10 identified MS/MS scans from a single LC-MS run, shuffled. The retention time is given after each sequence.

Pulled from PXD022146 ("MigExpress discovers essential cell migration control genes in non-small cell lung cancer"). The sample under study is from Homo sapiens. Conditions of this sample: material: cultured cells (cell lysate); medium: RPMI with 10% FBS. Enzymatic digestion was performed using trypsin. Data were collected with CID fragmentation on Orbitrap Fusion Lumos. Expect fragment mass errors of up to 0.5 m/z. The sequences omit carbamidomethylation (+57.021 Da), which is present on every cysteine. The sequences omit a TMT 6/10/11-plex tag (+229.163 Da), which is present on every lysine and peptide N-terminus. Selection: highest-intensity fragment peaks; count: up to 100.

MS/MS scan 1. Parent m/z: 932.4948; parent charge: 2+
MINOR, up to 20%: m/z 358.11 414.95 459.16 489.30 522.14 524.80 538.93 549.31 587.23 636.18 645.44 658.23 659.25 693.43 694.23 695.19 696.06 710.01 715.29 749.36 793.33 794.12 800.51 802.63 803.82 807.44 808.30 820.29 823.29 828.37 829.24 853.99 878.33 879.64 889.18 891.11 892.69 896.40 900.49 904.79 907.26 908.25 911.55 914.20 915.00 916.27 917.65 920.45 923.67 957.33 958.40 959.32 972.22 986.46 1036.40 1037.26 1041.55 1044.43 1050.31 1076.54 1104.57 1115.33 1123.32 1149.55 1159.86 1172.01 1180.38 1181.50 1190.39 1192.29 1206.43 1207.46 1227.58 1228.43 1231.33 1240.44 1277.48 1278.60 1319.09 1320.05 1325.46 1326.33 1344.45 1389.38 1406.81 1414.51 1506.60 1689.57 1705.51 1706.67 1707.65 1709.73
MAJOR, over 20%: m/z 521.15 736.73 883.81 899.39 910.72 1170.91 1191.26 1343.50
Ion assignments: 521.15 y(4); 636.18 y(5); 749.36 y(6); 820.29 y(7); 907.26 y(8); 1036.40 y(9); 1149.55 y(10); 1206.43 y(11); 1277.48 y(12); 1506.60 y(14); 358.11 b(1); 459.16 b(2); 587.23 b(3); 658.23 b(4); 715.29 b(5); 828.37 b(6); 957.33 b(7); 1044.43 b(8); 1115.33 b(9); 1228.43 b(10); 1343.50 b(11); 1414.51 b(12); 1689.57 b(14); 1325.46 b(11)-H2O; 923.67 precursor-H2O 2+; 522.14 y(4) isotope; 659.25 b(4) isotope; 829.24 b(6) isotope; 908.25 y(8) isotope; 958.40 b(7) isotope; 1037.26 y(9) isotope; 1207.46 y(11) isotope; 1278.60 y(12) isotope; 1326.33 b(11)-H2O isotope; 1344.45 b(11) isotope
Proposed sequence: QTQAGLESAIDAFQR
Confidence in the match: 99%
Eluted at 35.9 min

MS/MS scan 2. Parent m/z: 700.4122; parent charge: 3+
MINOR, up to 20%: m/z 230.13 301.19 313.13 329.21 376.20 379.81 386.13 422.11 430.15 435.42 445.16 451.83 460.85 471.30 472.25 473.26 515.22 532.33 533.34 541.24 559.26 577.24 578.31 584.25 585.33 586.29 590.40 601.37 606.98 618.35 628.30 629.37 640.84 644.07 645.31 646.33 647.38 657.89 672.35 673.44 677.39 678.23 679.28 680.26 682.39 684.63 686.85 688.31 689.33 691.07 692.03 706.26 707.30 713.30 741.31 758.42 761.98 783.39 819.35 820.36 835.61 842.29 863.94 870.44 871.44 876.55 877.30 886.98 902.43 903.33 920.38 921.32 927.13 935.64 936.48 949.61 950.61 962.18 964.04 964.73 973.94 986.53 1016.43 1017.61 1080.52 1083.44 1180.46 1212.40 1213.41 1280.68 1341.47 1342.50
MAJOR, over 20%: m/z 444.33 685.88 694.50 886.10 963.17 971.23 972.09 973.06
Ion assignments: 532.33 y(2); 645.31 y(3); 758.42 y(4); 379.81 y(4) 2+; 444.33 y(5) 2+; 1016.43 y(6); 590.40 y(7) 2+; 1280.68 y(8); 640.84 y(8) 2+; 761.98 y(10) 2+; 835.61 y(11) 2+; 886.10 y(12) 2+; 329.21 b(1); 430.15 b(2); 577.24 b(3); 706.26 b(4); 819.35 b(5); 920.38 b(6); 1083.44 b(7); 1212.40 b(8); 1341.47 b(9); 963.17 b(12) 2+; 559.26 b(3)-H2O; 902.43 b(6)-H2O; 533.34 b(7)-H2O 2+; 301.19 a(1); 694.50 precursor-H2O 3+; 578.31 b(3) isotope; 646.33 y(3) isotope; 707.30 b(4) isotope; 820.36 b(5) isotope; 903.33 b(6)-H2O isotope; 921.32 b(6) isotope; 1017.61 y(6) isotope; 1213.41 b(8) isotope; 1342.50 b(9) isotope
Proposed sequence: VTFELTYEELLKR
Confidence in the match: 99%
Eluted at 43.6 min

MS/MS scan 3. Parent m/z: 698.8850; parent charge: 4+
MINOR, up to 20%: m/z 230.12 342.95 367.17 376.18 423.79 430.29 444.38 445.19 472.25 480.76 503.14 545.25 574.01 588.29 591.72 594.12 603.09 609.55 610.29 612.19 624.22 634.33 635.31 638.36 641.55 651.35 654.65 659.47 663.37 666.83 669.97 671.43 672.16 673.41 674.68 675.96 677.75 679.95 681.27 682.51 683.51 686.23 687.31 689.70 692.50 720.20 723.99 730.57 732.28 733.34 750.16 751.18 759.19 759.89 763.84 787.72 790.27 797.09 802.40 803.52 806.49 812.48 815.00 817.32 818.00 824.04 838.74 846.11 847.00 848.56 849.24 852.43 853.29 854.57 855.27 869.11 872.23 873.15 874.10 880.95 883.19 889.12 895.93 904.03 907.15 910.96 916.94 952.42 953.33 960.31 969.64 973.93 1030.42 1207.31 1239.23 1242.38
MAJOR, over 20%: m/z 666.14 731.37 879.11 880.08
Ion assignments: 376.18 y(1); 480.76 y(4) 2+; 545.25 y(5) 2+; 666.83 y(7) 2+; 723.99 y(8) 2+; 824.04 y(10) 2+; 952.42 y(12) 2+; 503.14 b(2); 634.33 b(3); 445.19 b(5) 2+; 638.36 b(8) 2+; 731.37 b(10) 2+; 852.43 b(12) 2+; 916.94 b(13) 2+; 973.93 b(14) 2+; 806.49 b(16) 3+
Proposed sequence: LCMVRPCEADLEENIKK
Confidence in the match: 99%
Eluted at 30.6 min

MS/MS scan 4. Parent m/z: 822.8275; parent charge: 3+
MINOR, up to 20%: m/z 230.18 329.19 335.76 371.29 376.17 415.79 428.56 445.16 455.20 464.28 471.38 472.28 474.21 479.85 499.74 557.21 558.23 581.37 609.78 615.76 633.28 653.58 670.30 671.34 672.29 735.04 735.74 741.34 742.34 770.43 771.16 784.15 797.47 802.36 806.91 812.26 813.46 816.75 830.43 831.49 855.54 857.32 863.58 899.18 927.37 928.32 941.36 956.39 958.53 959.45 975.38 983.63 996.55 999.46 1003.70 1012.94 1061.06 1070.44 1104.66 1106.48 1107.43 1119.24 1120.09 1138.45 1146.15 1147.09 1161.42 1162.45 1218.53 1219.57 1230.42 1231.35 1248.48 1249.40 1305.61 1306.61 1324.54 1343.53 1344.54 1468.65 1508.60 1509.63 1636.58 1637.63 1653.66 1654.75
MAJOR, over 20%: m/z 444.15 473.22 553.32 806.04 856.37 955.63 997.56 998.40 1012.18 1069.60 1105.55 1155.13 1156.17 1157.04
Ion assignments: 376.17 y(1); 473.22 y(2); 830.43 y(3); 958.53 y(4); 1105.55 y(5); 553.32 y(5) 2+; 609.78 y(6) 2+; 1305.61 y(7); 653.58 y(7) 2+; 735.04 y(8) 2+; 770.43 y(9) 2+; 806.04 y(10) 2+; 863.58 y(11) 2+; 899.18 y(12) 2+; 955.63 y(13) 2+; 1012.18 y(14) 2+; 1069.60 y(15) 2+; 329.19 b(1); 444.15 b(2); 557.21 b(3); 670.30 b(4); 741.34 b(5); 856.37 b(6); 927.37 b(7); 464.28 b(7) 2+; 499.74 b(8) 2+; 1161.42 b(9); 581.37 b(9) 2+; 1248.48 b(10); 1508.60 b(12); 997.56 b(14) 2+; 455.20 y(2)-H2O; 615.76 b(10)-H2O 2+; 445.16 b(2) isotope; 474.21 y(2) isotope; 558.23 b(3) isotope; 671.34 b(4) isotope; 742.34 b(5) isotope; 831.49 y(3) isotope; 857.32 b(6) isotope; 928.32 b(7) isotope; 959.45 y(4) isotope; 1106.48 y(5) isotope; 1162.45 b(9) isotope; 1249.40 b(10) isotope; 1306.61 y(7) isotope; 1509.63 b(12) isotope
Proposed sequence: VDIIADAAYSIFQKPK
Confidence in the match: 99%
Eluted at 54.6 min

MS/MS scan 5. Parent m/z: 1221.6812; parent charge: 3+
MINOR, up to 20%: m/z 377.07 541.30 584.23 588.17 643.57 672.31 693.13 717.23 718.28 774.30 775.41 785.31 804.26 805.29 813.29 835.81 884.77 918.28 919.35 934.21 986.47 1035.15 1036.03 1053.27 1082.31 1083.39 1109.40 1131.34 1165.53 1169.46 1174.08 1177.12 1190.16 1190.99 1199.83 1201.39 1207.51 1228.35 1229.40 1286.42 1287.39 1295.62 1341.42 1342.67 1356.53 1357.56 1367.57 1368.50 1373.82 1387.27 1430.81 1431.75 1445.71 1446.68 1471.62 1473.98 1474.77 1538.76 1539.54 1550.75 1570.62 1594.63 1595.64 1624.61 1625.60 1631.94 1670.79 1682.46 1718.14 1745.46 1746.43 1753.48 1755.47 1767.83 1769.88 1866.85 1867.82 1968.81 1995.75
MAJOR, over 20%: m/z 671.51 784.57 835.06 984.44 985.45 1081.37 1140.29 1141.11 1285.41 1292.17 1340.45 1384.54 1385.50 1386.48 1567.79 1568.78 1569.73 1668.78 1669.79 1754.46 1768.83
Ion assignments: 774.30 y(6); 984.44 y(8); 671.51 y(9) 2+; 1567.79 y(11); 784.57 y(11) 2+; 1668.78 y(12); 835.06 y(12) 2+; 1767.83 y(13); 1866.85 y(14); 934.21 y(14) 2+; 1035.15 y(16) 2+; 1140.29 y(18) 2+; 1190.16 y(19) 2+; 1292.17 y(21) 2+; 1473.98 y(24) 2+; 1538.76 y(25) 2+; 588.17 b(3); 717.23 b(4); 804.26 b(5); 918.28 b(6); 1081.37 b(7); 1228.35 b(8); 1285.41 b(9); 1384.54 b(10); 1594.63 b(12); 1340.45 b(20) 2+; 1445.71 b(22) 2+; 1745.46 b(27) 2+; 1367.57 b(10)-NH3; 1356.53 a(10); 718.28 b(4) isotope; 775.41 y(6) isotope; 919.35 b(6) isotope; 985.45 y(8) isotope; 1082.31 b(7) isotope; 1229.40 b(8) isotope; 1286.42 b(9) isotope; 1385.50 b(10) isotope; 1568.78 y(11) isotope; 1595.64 b(12) isotope; 1669.79 y(12) isotope; 1768.83 y(13) isotope
Proposed sequence: ATWESNYFGVPLTTVVTPEKPIPIFIER
Confidence in the match: 99%
Eluted at 52.9 min

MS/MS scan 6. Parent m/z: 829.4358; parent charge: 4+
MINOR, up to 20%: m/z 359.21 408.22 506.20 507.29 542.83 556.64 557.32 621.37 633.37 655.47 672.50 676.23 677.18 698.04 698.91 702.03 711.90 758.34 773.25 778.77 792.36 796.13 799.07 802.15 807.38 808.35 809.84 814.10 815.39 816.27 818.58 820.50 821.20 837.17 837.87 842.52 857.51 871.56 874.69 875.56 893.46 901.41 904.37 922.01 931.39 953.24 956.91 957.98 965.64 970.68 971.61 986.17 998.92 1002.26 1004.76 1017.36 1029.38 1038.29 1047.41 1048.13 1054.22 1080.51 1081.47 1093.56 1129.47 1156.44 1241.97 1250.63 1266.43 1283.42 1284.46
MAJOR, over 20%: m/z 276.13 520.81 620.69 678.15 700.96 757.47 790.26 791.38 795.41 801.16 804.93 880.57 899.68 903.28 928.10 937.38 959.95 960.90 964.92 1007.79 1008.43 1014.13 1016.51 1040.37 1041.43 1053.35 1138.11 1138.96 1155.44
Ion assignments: 276.13 y(2); 506.20 y(4); 676.23 y(6); 790.26 y(7); 903.28 y(8); 1040.37 y(9); 520.81 y(9) 2+; 1155.44 y(10); 1283.42 y(11); 698.91 y(12) 2+; 821.20 y(14) 2+; 901.41 y(15) 2+; 957.98 y(16) 2+; 1250.63 y(21) 2+; 953.24 y(22) 3+; 359.21 b(1); 815.39 b(3); 408.22 b(3) 2+; 700.96 b(8) 2+; 757.47 b(9) 2+; 959.95 b(12) 2+; 1016.51 b(13) 2+; 1080.51 b(14) 2+; 1138.11 b(15) 2+; 804.93 b(16) 3+; 842.52 b(17) 3+; 880.57 b(18) 3+; 899.68 b(19) 3+; 937.38 b(20) 3+; 1014.13 b(22) 3+; 773.25 y(7)-NH3; 1266.43 y(11)-NH3; 677.18 y(6) isotope; 791.38 y(7) isotope; 816.27 b(3) isotope; 904.37 y(8) isotope; 1156.44 y(10) isotope; 1284.46 y(11) isotope
Proposed sequence: EVKPTVQCICMNLQDHLNGLTETR
Confidence in the match: 99%
Eluted at 38.2 min

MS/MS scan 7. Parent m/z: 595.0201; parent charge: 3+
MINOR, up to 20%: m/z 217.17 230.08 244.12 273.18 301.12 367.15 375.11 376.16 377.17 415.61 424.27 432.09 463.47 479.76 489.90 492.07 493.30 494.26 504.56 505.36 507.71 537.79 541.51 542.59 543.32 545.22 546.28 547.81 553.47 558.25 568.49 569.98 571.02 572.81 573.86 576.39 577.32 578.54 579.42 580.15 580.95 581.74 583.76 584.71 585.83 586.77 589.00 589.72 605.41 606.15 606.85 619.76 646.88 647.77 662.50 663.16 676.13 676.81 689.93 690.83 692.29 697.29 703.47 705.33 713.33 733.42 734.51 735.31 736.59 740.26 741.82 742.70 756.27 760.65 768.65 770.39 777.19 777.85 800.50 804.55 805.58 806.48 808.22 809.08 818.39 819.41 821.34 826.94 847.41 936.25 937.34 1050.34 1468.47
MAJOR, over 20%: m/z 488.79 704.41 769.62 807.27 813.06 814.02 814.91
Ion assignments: 376.16 y(1); 424.27 y(3) 2+; 488.79 y(4) 2+; 546.28 y(5) 2+; 741.82 y(8) 2+; 301.12 b(1); 545.22 b(3); 692.29 b(4); 807.27 b(5); 704.41 b(8) 2+; 479.76 y(4)-H2O 2+; 589.00 precursor-H2O 3+; 377.17 y(1) isotope; 808.22 b(5) isotope
Proposed sequence: AMLFDENKK
Confidence in the match: 99%
Eluted at 28.3 min

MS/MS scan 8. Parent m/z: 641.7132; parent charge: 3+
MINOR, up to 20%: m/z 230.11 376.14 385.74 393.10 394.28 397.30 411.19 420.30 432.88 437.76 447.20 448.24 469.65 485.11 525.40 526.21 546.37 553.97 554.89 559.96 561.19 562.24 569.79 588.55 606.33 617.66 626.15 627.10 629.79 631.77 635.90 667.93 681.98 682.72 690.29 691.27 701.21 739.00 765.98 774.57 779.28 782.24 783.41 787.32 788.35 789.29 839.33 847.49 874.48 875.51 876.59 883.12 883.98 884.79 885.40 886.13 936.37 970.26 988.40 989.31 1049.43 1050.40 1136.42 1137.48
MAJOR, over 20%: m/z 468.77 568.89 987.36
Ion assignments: 376.14 y(1); 447.20 y(2); 561.19 y(3); 690.29 y(4); 787.32 y(5); 394.28 y(5) 2+; 874.48 y(6); 987.36 y(7); 468.77 b(4) 2+; 525.40 b(5) 2+; 1136.42 b(6); 568.89 b(6) 2+; 681.98 b(8) 2+; 739.00 b(9) 2+; 774.57 b(10) 2+; 635.90 precursor-H2O 3+; 448.24 y(2) isotope; 562.24 y(3) isotope; 788.35 y(5) isotope; 875.51 y(6) isotope; 988.40 y(7) isotope; 1137.48 b(6) isotope
Proposed sequence: YKADLSPENAK
Confidence in the match: 99%
Eluted at 22.2 min

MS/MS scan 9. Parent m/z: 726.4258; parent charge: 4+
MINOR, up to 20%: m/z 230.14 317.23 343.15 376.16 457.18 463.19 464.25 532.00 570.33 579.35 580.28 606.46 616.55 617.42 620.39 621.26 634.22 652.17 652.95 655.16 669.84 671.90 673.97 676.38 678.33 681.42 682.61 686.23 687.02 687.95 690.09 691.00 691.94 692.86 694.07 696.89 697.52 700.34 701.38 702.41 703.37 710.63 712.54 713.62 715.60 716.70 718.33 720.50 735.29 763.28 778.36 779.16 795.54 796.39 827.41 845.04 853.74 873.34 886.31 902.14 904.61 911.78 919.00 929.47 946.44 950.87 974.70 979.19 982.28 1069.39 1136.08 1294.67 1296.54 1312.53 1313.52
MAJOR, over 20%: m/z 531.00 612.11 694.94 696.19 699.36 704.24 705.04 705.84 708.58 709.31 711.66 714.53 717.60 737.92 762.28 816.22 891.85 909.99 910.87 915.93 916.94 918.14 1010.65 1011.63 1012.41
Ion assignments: 317.23 y(3) 2+; 762.28 y(4); 946.44 y(6); 531.00 y(10) 3+; 853.74 y(11) 2+; 982.28 y(13) 2+; 655.16 y(13) 3+; 457.18 b(2); 570.33 b(3); 699.36 b(4); 827.41 b(5); 1312.53 b(9); 979.19 b(13) 2+; 681.42 b(4)-H2O; 1294.67 b(9)-H2O; 929.47 b(12) 2+ or y(6)-NH3; 700.34 b(4) isotope; 763.28 y(4) isotope; 1313.52 b(9) isotope
Proposed sequence: NLIEQLEQDKGMVIAETKR
Confidence in the match: 99%
Eluted at 46.9 min

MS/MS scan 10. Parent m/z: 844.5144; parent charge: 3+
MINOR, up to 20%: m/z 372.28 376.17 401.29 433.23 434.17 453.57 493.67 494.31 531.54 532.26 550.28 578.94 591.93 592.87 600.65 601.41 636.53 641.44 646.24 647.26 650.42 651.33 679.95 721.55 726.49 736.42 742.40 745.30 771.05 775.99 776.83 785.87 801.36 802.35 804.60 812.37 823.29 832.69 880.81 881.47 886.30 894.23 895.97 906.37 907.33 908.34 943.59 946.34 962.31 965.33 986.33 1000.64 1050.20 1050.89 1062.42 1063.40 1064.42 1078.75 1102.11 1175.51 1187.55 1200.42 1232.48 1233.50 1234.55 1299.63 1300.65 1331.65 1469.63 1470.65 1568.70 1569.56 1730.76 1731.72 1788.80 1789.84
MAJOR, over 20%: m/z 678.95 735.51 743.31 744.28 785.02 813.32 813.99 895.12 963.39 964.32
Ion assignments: 433.23 y(2); 532.26 y(3); 646.24 y(4); 743.31 y(5); 372.28 y(5) 2+; 906.37 y(6); 963.39 y(7); 1062.42 y(8); 1232.48 y(10); 1331.65 y(11); 801.36 b(3); 401.29 b(3) 2+; 550.28 b(6) 2+; 600.65 b(7) 2+; 1299.63 b(8); 650.42 b(8) 2+; 678.95 b(9) 2+; 735.51 b(10) 2+; 785.02 b(11) 2+; 813.99 b(12) 2+; 895.12 b(13) 2+; 1000.64 b(15) 2+; 1050.20 b(16) 2+; 1078.75 b(17) 2+; 641.44 b(8)-H2O 2+; 434.17 y(2) isotope; 647.26 y(4) isotope; 744.28 y(5) isotope; 907.33 y(6) isotope; 964.32 y(7) isotope; 1063.40 y(8) isotope; 1233.50 y(10) isotope; 1300.65 b(8) isotope
Proposed sequence: VKDGQLTVGLVGYPNVGK
Confidence in the match: 99%
Eluted at 34.6 min